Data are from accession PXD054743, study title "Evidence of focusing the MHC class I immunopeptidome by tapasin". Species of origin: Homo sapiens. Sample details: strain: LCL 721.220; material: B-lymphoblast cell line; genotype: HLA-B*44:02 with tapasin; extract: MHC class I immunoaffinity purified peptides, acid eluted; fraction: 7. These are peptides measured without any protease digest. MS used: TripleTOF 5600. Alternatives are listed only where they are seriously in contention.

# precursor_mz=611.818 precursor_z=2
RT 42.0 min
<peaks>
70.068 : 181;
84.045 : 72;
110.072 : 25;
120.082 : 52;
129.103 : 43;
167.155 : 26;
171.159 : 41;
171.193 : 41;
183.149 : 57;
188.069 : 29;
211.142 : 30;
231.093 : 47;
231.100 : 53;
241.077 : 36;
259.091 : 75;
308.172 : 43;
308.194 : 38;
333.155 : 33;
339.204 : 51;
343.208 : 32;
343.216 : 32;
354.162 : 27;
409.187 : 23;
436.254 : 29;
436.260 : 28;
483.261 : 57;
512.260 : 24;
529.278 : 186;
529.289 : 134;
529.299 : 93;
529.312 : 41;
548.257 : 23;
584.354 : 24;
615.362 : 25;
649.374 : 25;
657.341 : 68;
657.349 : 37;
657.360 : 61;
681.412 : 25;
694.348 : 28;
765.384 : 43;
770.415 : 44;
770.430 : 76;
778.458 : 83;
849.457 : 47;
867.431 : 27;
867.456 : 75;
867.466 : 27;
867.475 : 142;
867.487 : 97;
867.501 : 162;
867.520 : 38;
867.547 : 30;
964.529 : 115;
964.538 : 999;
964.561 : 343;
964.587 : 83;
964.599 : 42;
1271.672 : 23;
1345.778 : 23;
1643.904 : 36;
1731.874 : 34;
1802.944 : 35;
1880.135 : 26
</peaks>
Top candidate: EEPPLQPARW, 99%
Modifications: none
Matched intensity: 36%
Bond coverage: 5 of 9
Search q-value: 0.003
Neutral mass: 1221.621 Da
Ions assigned: 84.045 is imm. E-H2O, 231.100 is a2, 259.091 is b2, 339.204 is int PLQ, 436.254 is int PPLQ, 512.260 is y4-NH3, 529.289 is y4, 657.349 is y5, 694.348 is b6, 770.430 is y6, 867.487 is y7, 964.538 is y8